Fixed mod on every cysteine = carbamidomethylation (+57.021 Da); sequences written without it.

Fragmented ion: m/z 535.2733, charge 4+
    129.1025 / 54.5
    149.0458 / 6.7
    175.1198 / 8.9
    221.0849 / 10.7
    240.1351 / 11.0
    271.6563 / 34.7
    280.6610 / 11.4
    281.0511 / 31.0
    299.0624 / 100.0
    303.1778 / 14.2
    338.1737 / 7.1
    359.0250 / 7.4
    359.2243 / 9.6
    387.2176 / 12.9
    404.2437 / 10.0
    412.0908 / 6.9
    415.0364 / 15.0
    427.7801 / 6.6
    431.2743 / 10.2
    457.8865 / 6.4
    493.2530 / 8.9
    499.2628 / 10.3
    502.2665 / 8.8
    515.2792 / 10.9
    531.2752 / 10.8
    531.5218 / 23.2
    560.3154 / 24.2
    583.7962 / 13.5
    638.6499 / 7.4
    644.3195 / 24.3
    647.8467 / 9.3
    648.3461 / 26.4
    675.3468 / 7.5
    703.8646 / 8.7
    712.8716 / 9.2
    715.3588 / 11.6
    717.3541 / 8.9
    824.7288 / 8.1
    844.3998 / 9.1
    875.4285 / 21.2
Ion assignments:
175.1198 → y_1
303.1778 → y_2
431.2743 → y_3
560.3154 → y_4
280.6610 → y_4(2+)
675.3468 → y_5
338.1737 → y_5(2+)
875.4285 → y_7
502.2665 → y_8(2+)
583.7962 → y_9(2+)
647.8467 → y_10(2+)
387.2176 → b_3
515.2792 → b_4
644.3195 → b_5
715.3588 → b_6
844.3998 → b_7
271.6563 → y_4-H2O(2+)
493.2530 → y_8-H2O(2+)
359.2243 → a_3
Peptide call: RMVQEAEKYKAEDEKQR, probability 0.99
Modifications: none
Elemental formula: C89H148N28O31S
Calculated monoisotopic mass: 2137.0586 Da
Precursor error: +2.6 ppm
Intensity explained: 41%
Precursor neutral mass: 2137.064 Da
Order not shown by the fragments: R1-V3, A11-E12

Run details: Sample: Homo sapiens. Peptides were fragmented with HCD.